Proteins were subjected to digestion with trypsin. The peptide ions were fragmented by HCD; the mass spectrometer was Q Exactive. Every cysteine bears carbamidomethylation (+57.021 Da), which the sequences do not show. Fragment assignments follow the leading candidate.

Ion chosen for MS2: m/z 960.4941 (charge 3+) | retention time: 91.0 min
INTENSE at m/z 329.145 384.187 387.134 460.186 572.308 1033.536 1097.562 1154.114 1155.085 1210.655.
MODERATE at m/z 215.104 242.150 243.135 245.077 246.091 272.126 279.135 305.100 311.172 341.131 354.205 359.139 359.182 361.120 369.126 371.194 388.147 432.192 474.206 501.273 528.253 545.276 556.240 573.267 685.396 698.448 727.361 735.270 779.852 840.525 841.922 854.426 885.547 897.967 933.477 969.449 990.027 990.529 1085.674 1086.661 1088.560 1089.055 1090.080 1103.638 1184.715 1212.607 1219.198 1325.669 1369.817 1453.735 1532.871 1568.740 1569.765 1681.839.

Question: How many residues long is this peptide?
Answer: Peptide length = 25 residues.

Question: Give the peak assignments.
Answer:
854.426  y7
969.449  y8 +D
1097.562  y9 +K
1325.669  y11 +LD
1453.735  y12 +Q
727.361  y12++
1568.740  y13 +D
1681.839  y14 +L
897.967  y15++ +L
933.477  y16++ +A
990.027  y17++ +I
1033.536  y18++ +S
1154.114  y20++ +IQ
1210.655  y21++ +I
215.104  b2 +VD
329.145  b3 +N
460.186  b4 +M
573.267  b5 +I
1088.560  y19-H2O++
1089.055  y19-NH3++
556.240  b5-NH3
432.192  a4
545.276  a5
242.150  int(IQ)
246.091  int(NM)
361.120  int(DNM)
474.206  int(DNMI)
990.529  y17++ M+1

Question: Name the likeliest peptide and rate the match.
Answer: VDNMIIQSIALLDQLDKDVNTFSMR 99%

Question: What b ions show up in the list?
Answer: b2, b3, b4 and b5.

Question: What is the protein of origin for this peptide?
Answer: Nucleolar protein 56 (PSYICH_LOCUS4104, A0A9P0CQ90), residues 166 to 190.

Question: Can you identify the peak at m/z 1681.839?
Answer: m/z 1681.839, ion y14, the last 14 residues (LDQLDKDVNTFSMR), charge 1+.